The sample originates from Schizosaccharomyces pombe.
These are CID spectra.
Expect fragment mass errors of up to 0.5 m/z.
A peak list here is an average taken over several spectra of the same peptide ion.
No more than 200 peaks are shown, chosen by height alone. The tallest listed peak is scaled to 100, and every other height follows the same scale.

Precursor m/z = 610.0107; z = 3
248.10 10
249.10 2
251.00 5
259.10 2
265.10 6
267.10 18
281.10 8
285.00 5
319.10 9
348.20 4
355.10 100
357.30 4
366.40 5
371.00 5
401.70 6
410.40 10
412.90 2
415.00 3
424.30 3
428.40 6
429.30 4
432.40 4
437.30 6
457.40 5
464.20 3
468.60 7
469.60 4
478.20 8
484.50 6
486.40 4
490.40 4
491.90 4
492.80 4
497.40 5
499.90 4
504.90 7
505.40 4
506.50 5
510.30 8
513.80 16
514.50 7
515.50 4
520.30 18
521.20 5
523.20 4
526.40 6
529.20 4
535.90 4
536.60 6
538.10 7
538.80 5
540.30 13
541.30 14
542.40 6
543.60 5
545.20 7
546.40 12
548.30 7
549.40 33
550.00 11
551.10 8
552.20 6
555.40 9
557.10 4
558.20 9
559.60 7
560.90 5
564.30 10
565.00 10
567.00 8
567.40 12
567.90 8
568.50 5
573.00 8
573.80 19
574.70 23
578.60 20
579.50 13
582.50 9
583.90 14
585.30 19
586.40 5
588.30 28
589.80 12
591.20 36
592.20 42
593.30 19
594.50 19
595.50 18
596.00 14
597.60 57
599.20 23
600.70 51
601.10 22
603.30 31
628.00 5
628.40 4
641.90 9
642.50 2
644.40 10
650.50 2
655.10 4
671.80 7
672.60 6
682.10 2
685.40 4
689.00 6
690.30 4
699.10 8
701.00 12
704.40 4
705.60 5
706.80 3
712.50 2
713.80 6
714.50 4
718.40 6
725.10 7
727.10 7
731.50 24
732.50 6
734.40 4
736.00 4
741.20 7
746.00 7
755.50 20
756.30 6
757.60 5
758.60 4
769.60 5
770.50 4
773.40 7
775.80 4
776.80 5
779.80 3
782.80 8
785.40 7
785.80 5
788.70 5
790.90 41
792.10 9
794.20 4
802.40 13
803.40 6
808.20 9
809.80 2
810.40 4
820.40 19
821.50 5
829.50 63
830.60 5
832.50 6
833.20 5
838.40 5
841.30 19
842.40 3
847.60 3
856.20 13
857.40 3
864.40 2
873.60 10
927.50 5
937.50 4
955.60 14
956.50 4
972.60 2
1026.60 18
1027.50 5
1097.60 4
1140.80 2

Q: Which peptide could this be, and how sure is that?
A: AVSGLISEVVAAQGNIATK
Certainty: near certain

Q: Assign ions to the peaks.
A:
248.10,y2
319.10,y3
513.80,b11²⁺
541.30,b6
542.40,b6 13C
546.40,y5
549.40,b12²⁺
585.30,y6-H2O
586.40,y6-H2O 13C
600.70,y12²⁺
603.30,y6
628.40,b7
641.90,b14²⁺
644.40,y13²⁺
701.00,y14²⁺
731.50,y7
732.50,y7 13C
755.50,b16²⁺
790.90,b17²⁺
802.40,y8
803.40,y8 13C
829.50,y17²⁺
873.60,y9
955.60,b10
956.50,b10 13C
972.60,y10
1026.60,b11
1027.50,b11 13C
1097.60,b12